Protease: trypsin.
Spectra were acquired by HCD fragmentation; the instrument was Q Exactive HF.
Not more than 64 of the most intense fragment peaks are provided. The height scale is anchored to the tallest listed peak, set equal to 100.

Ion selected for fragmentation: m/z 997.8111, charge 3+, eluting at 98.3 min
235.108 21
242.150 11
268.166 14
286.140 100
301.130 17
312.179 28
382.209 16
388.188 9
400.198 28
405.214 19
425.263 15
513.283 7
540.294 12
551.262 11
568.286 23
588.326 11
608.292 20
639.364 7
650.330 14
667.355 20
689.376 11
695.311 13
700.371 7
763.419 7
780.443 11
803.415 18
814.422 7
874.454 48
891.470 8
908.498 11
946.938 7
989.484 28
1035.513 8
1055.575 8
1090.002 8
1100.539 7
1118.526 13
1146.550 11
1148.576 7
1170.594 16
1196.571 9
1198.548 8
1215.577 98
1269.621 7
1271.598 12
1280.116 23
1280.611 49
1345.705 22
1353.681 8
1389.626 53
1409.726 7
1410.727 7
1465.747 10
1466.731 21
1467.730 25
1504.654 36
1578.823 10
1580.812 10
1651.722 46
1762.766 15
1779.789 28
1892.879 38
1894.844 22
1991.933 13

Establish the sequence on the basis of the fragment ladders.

The precursor appears at m/z 997.8111 with charge 3+; its neutral mass is 2990.411 Da.

y ladder as read from the C-terminus, with water plus a proton (19.018) as the base:
y2 312.179: +293.161 = a gap consistent with H + R
y3 425.263: +113.084 = L/I
y4 588.326: +163.063 = Y
y5 689.376: +101.050 = T
y6 803.415: +114.039 = N
y7 874.454: +71.039 = A
y8 989.484: +115.030 = D
y9 1118.526: +129.042 = E
y10 1215.577: +97.051 = P
y 1389.626: +174.049 = a mass that would fit S + S
y 1504.654: +115.028 = D
y 1651.722: +147.068 = F
y 1779.789: +128.067 = Q
y 1892.879: +113.090 = L/I
y 1991.933: +99.054 = V
MH+ exceeds the last y ion by 999.49, corresponding to a gap (residues unknown)

Stepping through the b ions from the N-terminus, beginning from a proton (1.007):
b 286.140: +285.133 = a gap consistent with E + R, or V + W
b 700.371: +414.231 = a gap (residues unknown)
b 814.422: +114.051 = N

Between the cleavages of b 814.422 and y 1991.933, by the precursor mass: 186.07 = W

Partial sequence: <gap 285.133><gap 414.231>NWVLQFD<gap 174.049>PEDANTYL<gap 293.161>. L is written for L/I.

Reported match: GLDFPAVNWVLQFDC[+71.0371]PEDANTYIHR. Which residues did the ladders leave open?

- GLD: calculated 285.132, observed 285.133
- FPAV: calculated 414.227, observed 414.231
- C[+71.0371]: calculated 174.046, observed 174.049
- HR: calculated 293.160, observed 293.161
Total: 2990.402 Da calculated, 2990.411 Da from the precursor.

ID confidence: 0.90
Explained peaks: b3 (286.140); y10 (1215.577); y11 (1389.626); y21²⁺ M+1 (1280.611); y7 (874.454); y13 (1651.722); y15 (1892.879); y12 (1504.654); y14 (1779.789); y2 (312.179); VNW internal (400.198); y8 (989.484); PAVNW internal (568.286); y21²⁺ (1280.116); y10²⁺ (608.292); PAVNWV internal (667.355); y6 (803.415); NW internal (301.130); PAVN internal (382.209); y3 (425.263); y14-NH3 (1762.766); PAV internal (268.166); y16 (1991.933); y11²⁺ (695.311); y9 (1118.526); y21-NH3²⁺ (1271.598); y4 (588.326); LQ internal (242.150); y5 (689.376); y10-NH3 (1198.548); y15²⁺ (946.938); b7 (700.371); b8 (814.422); NWVL internal (513.283)